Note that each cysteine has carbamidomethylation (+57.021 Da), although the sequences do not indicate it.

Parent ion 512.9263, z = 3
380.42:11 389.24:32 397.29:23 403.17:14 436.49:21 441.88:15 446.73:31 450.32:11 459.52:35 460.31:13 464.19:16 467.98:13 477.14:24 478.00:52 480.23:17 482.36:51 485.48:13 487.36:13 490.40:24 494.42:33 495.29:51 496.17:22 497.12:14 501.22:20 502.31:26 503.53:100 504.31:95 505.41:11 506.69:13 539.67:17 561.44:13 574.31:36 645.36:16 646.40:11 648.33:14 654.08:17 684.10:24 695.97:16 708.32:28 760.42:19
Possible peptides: {"TAHAVPAEDADIQAK": "almost certain"}
PTMs: none | Formula: C65H105N19O24 | Precursor mass error: -0.6 ppm | Cleavages seen: 7 of 14 | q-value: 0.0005 | Neutral mass: 1535.757 Da
Ions assigned: b10^2 482.36; y5 574.31; b8^2 389.24; b9^2 446.73; y7 760.42; b5 480.23; b11^2 539.67; b14^2 695.97; y6 645.36; b7 648.33

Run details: Only two runs are present: one labelled as a control and one labelled 'PDSSalt', probably a salt treatment or a different sample type. Cleavage enzyme: trypsin. MS/MS fragmentation: CID. The fragment scans are low resolution (about ±0.5 m/z).